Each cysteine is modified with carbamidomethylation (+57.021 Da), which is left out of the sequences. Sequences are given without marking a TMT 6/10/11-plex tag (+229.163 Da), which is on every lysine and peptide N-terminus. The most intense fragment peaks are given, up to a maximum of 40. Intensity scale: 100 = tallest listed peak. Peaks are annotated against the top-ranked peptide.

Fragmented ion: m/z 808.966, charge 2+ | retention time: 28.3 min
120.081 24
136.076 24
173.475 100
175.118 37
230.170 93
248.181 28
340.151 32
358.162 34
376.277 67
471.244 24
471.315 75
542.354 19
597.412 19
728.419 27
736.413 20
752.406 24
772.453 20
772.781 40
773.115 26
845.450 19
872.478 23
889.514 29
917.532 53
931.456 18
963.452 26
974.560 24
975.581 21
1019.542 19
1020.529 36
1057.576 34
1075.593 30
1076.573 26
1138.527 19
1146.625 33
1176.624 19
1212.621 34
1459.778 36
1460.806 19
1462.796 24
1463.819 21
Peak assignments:
y1: 175.118
y5: 597.412
y7: 889.514
y9: 1075.593
y10: 1146.625
b2: 471.315
b3: 542.354
b5: 728.419
b7: 1020.529
y9-H2O: 1057.576
Imm-Y: 136.076
tag ion: 230.170
ID: IQAADYEPLLVR
Assignment confidence: fairly confident, 90%
Modifications: only the fixed ones; Intensity explained: 35%; Bond coverage: 5 of 11; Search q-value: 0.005; Neutral mass: 1615.917 Da; Residues whose order the peaks leave open: I1-Q2, A4-D5, Y6-E7, P8-V11

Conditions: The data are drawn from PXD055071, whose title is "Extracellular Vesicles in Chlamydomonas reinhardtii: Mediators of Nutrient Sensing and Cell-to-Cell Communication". The sample was obtained from Chlamydomonas reinhardtii. Conditions of this sample: material: extracellular vesicles from culture medium. Enzyme used for proteolysis: trypsin. For these measurements the instrument was Orbitrap Fusion and fragmentation was done by HCD.